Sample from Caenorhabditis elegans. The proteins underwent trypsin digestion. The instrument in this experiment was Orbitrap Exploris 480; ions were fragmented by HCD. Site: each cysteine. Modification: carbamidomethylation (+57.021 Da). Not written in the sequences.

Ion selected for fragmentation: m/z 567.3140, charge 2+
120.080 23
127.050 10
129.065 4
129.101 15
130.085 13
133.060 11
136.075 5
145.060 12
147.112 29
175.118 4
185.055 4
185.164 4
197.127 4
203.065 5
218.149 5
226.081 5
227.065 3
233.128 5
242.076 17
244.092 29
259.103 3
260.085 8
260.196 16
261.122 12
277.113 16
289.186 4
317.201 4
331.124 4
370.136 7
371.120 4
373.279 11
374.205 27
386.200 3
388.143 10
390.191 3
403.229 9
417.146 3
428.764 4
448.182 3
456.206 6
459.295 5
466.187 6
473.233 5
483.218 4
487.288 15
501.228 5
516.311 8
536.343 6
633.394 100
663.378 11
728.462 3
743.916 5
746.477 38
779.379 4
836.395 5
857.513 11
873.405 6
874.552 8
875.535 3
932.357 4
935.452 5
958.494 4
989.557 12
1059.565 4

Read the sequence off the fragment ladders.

A precursor at m/z 567.3140 with charge 2+ means a neutral mass of 1132.613 Da.

y series (read from the C-terminus; start 19.018, water plus a proton):
y1 147.112: +128.094 = K
y2 260.196: +113.084 = L/I
y3 373.279: +113.083 = L/I
y4 536.343: +163.064 = Y
y5 633.394: +97.051 = P
y6 746.477: +113.083 = L/I
y8 989.557: +243.080 = a gap consistent with D + Q, or E + N
Gap from the last y ion to MH+: 144.06 = a gap consistent with G + S

b series from the N-terminal end, starting value H+ (1.007):
b2 145.060: +144.053 = a gap consistent with G + S
b3 260.085: +115.025 = D
b4 388.143: +128.058 = Q
b5 501.228: +113.085 = L/I

These singly charged ions give only part of the sequence: (144.053 Da)DQLPYLLK. L is written for L/I.

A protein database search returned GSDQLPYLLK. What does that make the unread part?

Gap 144.053 -> GS (144.053)
Total: 1132.613 Da calculated, 1132.613 Da from the precursor.

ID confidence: 0.99
Matched peaks:
127.050 → b(2)-H2O
129.101 → y(1)-H2O
130.085 → y(1)-NH3
136.075 → immonium Y
145.060 → b(2)
147.112 → y(1)
185.055 → internal-SD-H2O
203.065 → internal-SD
233.128 → internal-PY-CO
242.076 → b(3)-H2O
244.092 → internal-DQ
260.085 → b(3)
260.196 → y(2)
261.122 → internal-PY
317.201 → y(5) 2+
331.124 → internal-SDQ
370.136 → b(4)-H2O
371.120 → b(4)-NH3
373.279 → y(3)
374.205 → internal-LPY
388.143 → b(4)
473.233 → a(5)
483.218 → b(5)-H2O
487.288 → internal-LPYL
501.228 → b(5)
536.343 → y(4)
633.394 → y(5)
746.477 → y(6)
857.513 → y(7)-NH3
989.557 → y(8)
1059.565 → y(9)-NH3